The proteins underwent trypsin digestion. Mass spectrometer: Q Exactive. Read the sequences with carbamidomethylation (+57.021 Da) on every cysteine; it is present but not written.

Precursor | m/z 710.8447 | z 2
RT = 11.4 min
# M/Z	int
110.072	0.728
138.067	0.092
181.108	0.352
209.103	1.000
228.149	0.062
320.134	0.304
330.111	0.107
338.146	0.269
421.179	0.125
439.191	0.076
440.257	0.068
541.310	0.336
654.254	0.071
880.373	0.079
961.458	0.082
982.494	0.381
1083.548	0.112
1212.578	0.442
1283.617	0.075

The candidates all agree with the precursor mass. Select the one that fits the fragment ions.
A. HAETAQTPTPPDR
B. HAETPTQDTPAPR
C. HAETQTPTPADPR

Answer: B

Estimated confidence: secure, 99%
Peak annotations:
y4: 440.26
y5: 541.31
y9: 982.49
y10: 1083.55
y11: 1212.58
y12: 1283.62
b2: 209.10
b3: 338.15
b4: 439.19
b8: 880.37
b3-H2O: 320.13
b4-H2O: 421.18
a2: 181.11
imm H: 110.07